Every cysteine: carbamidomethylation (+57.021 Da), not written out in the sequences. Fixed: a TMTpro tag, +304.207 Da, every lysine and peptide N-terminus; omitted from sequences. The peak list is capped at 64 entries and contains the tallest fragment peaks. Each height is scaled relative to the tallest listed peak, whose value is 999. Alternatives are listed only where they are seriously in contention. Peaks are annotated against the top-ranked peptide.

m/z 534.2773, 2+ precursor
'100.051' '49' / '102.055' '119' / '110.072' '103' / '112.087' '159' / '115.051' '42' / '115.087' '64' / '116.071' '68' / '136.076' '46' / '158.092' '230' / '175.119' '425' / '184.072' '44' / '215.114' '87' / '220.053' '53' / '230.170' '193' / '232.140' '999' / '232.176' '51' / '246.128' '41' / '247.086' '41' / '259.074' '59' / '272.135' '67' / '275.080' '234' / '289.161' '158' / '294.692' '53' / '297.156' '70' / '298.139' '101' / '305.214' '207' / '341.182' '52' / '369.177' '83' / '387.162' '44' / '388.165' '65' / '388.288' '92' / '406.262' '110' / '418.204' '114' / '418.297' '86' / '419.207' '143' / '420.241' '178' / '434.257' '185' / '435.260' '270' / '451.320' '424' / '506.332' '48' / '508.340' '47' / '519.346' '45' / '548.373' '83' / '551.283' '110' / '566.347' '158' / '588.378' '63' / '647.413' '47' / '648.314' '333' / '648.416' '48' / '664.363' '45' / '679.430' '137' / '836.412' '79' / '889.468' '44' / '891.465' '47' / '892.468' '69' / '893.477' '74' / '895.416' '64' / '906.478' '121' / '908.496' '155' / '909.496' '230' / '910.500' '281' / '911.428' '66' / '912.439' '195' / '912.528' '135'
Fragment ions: y_1 175.119; y_2 232.140; y_6 648.314; b_1 420.241; b_2 551.283; b_3 664.363; b_5 836.412; y_1-NH3 158.092; y_2-NH3 215.114; y_4-NH3 387.162; imm(R-NH3) 112.087; intact tag 305.214
Best match: DMLGDGR (confidence 0.95)
Mods: only the fixed ones
Elemental formula: C37[13C]7H75N11[15N]2O15S
Precursor mass error: -0.1 ppm
Cleavages seen: 5 of 6
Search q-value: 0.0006
Order taken from the database: G4-D5

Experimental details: The specimen is from Arabidopsis thaliana. The sample: material: seedlings; medium: MS solid medium. The proteins underwent trypsin digestion. Recorded with HCD fragmentation (instrument: Q Exactive HF).